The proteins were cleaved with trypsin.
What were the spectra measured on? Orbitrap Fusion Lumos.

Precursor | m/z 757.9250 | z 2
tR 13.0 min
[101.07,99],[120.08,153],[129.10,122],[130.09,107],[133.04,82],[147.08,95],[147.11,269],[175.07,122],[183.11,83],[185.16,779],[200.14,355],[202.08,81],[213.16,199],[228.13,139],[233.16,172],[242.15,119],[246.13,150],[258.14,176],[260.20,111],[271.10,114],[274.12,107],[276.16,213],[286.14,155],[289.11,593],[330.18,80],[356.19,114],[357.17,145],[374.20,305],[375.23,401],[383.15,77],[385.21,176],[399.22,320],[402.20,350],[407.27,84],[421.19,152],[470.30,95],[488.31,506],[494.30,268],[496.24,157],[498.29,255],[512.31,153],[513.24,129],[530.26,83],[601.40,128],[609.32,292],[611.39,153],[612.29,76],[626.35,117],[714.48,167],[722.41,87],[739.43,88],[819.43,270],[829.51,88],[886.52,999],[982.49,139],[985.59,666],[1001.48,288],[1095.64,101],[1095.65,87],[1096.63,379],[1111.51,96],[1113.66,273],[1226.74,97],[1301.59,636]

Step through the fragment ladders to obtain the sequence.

The neutral mass of the precursor (m/z 757.9250, 2+) is 1513.835 Da.

y series, read from the C-terminus, starting from water plus a proton (19.018):
y1 147.11: +128.09 = K
y2 276.16: +129.05 = E
y3 375.23: +99.07 = V
y4 488.31: +113.08 = L/I
y5 601.40: +113.09 = L/I
y6 714.48: +113.08 = L/I
y7 829.51: +115.03 = D
y8 886.52: +57.01 = G
y9 985.59: +99.07 = V
y10 1113.66: +128.07 = Q
y11 1226.74: +113.08 = L/I
Between the last y ion and the whole peptide (MH+): 288.10 = perhaps C(+57.02) + Q (order unknown)

From a start of one proton (1.007), the b ions read from the N-terminal end:
b2 175.07: +174.06 = tentatively S + S
b3 289.11: +114.04 = N
b4 402.20: +113.09 = L/I
b5 530.26: +128.06 = Q

Combined: [gap 174.06]NLQVGDLLLVEK. These steps give only the mass of each gap. Leu and Ile weigh the same, so both are written L.

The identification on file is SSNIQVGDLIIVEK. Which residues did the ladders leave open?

SS weighs 174.064, for the gap of 174.06.
Total: 1513.835 Da calculated, 1513.835 Da from the precursor.

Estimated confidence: secure, 99%
Assigned peaks: y(1) = 147.11; y(2) = 276.16; y(3) = 375.23; y(4) = 488.31; y(5) = 601.40; y(6) = 714.48; y(7) = 829.51; y(8) = 886.52; y(9) = 985.59; y(10) = 1113.66; y(11) = 1226.74; b(2) = 175.07; b(3) = 289.11; b(4) = 402.20; b(5) = 530.26; y(1)-H2O = 129.10; y(1)-NH3 = 130.09; y(2)-H2O = 258.14; y(4)-H2O = 470.30; y(10)-H2O = 1095.65; y(10)-NH3 = 1096.63; b(3)-H2O = 271.10; a(2) = 147.08; a(4) = 374.20; int(IV-CO) = 185.16; int(NI-CO) = 200.14; int(SN) = 202.08; int(IV) = 213.16; int(NI) = 228.13; int(IQ) = 242.15; int(GDL) = 286.14; int(NIQ) = 356.19; int(VGDL) = 385.21; int(GDLI) = 399.22; immonium Q = 101.07